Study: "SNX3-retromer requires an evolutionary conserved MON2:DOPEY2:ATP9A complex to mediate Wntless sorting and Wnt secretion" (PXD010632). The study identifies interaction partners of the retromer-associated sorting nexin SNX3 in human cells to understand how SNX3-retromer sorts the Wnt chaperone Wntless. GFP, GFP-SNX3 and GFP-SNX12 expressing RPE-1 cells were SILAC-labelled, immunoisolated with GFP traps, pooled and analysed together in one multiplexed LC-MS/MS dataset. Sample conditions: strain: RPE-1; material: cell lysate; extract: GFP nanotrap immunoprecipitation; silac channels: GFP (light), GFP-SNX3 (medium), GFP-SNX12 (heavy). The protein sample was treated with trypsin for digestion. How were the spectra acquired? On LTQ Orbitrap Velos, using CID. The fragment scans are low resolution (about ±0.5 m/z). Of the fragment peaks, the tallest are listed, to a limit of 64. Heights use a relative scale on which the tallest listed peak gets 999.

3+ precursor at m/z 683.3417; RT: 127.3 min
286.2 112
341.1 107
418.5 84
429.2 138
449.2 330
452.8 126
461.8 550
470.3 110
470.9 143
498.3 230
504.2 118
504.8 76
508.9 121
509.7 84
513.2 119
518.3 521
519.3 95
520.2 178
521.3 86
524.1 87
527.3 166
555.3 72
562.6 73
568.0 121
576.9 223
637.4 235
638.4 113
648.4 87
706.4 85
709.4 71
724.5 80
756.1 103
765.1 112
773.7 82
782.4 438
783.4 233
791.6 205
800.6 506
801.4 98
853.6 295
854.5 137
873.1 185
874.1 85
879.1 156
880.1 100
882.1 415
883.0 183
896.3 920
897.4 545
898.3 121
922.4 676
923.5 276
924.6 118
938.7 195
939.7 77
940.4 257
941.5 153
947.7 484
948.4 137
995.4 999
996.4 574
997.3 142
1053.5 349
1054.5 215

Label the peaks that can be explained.
286.2 y2 +MK(+8)
449.2 y3 +Y
520.2 y4 +A
782.4 y6 +DF
896.3 y7 +N
995.4 y8 +V
498.3 y8^2+
524.1 b4
637.4 b5 +L
724.5 b6 +S
940.4 b8 +ES
470.9 b8^2+
1053.5 b9 +I
527.3 b9^2+
576.9 b10^2+ +V
800.6 b14^2+
882.1 b15^2+ +Y
947.7 b16^2+ +M
922.4 b8-H2O
461.8 b8-H2O^2+
518.3 b9-H2O^2+
706.4 b6-H2O or y12^2+
638.4 b5 isotope
783.4 y6 isotope
897.4 y7 isotope
923.5 b8-H2O isotope
996.4 y8 isotope
1054.5 b9 isotope

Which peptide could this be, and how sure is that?
R(+10)LEDLSESIVNDFAYMK(+8), very high

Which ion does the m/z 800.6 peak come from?
m/z 800.6 is assigned as b14^2+, that is, the first 14 residues (RLEDLSESIVNDFA), charge 2+.